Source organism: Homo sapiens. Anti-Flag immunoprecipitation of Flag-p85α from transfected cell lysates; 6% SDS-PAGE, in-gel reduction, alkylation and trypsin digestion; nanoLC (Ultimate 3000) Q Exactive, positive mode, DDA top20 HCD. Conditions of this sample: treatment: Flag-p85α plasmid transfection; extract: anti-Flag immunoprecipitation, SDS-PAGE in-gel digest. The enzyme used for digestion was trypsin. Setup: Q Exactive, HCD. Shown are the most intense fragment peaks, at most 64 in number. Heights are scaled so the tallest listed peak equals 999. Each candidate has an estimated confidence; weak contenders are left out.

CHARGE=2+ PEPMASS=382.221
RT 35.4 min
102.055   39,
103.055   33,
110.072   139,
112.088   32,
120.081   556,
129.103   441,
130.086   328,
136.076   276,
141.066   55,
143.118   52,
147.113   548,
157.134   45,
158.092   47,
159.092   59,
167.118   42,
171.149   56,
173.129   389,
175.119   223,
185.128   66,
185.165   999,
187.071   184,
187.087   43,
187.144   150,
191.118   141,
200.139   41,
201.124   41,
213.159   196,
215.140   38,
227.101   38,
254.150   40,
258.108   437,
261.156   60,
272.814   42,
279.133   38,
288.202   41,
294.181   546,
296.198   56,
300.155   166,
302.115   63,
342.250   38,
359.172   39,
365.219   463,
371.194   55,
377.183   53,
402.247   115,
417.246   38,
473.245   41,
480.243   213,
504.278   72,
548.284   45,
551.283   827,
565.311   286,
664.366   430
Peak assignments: y1 +K at 147.113, y2 +F at 294.181, y3 +A at 365.219, y4 +D at 480.243, y5 +A at 551.283, y6 +L at 664.366, b2 +VL at 213.159, y1-H2O at 129.103, y1-NH3 at 130.086, a2 at 185.165, internal-LA-CO at 157.134, internal-LA at 185.128, internal-AD at 187.071, internal-ADA at 258.108, internal-LAD at 300.155, internal-LADA at 371.194, immonium F at 120.081
Proposed sequence: VLADAFK (99%)
PTMs: none | Formula: C36H58N8O10 | Theoretical neutral mass: 762.4276 Da | Bond coverage: 6 of 6 | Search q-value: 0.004 | Neutral mass: 762.427 Da | Termini: one end was not made by the enzyme